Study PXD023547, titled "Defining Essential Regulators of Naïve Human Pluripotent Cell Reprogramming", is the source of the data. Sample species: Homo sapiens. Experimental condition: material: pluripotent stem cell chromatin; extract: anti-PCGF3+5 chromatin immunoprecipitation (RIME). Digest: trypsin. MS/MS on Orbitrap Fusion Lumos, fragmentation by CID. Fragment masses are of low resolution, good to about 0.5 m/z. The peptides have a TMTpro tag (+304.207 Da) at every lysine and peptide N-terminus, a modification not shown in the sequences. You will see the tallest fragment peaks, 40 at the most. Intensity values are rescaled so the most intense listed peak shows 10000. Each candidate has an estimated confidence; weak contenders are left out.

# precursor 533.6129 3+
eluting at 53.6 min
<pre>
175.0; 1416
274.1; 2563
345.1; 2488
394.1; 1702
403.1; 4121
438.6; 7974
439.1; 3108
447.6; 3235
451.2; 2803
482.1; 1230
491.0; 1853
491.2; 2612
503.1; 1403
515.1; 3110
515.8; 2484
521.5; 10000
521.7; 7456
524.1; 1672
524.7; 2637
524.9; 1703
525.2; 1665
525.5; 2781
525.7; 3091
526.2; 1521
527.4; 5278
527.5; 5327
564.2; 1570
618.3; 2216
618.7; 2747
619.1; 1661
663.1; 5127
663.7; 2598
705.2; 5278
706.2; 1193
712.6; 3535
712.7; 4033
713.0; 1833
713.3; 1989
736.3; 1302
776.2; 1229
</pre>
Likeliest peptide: SGWTSASSWAVR
Confidence: 0.90
Other contenders: none
Modified residues: only the fixed ones; Molecular formula: C65[13C]7H108N18[15N]2O21; Calculated monoisotopic mass: 1597.8173 Da; Error: -0.3 ppm; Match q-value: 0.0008; From protein: Protein SCAF11 (SCAF11, Q99590); Protein positions: 1140-1151; Species: Homo sapiens; Observed mass: 1597.817 Da
Assignments: 527.5 is parent-H2O(3+), 705.2 is y6, 663.1 is b10(2+), 712.7 is b11(2+), 447.6 is b6(2+), 525.7 is b8-H2O(2+), 491.2 is b7(2+), 274.1 is y2, 345.1 is y3, 618.3 is y5, 175.0 is y1, 736.3 is b4, 776.2 is y7, 706.2 is y6 iso1